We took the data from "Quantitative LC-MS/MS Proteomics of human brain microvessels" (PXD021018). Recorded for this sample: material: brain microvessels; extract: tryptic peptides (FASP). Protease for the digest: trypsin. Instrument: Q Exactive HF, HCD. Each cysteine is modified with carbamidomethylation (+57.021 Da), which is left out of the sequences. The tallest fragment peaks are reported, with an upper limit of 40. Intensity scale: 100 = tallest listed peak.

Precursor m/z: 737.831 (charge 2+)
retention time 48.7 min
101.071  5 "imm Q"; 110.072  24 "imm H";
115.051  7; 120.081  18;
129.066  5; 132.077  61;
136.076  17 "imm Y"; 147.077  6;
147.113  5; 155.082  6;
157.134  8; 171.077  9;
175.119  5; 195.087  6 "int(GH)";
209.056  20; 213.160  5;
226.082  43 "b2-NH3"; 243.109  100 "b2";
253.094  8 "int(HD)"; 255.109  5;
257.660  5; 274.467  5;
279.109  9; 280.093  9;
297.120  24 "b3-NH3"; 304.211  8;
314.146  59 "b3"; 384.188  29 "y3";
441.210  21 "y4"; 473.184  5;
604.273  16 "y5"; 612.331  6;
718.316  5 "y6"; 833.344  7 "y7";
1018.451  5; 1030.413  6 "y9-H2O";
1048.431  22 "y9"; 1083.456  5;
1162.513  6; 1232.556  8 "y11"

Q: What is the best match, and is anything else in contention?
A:
#1 NQALNTDNYGHDL | 99%

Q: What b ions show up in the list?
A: b2 and b3.

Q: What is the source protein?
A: Spectrin alpha chain, non-erythrocytic 1 (SPTAN1, Q13813), residues 1253 to 1265.

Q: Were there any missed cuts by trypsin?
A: There are none.

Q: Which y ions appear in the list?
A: y3, y4, y5, y6, y7, y9 and y11.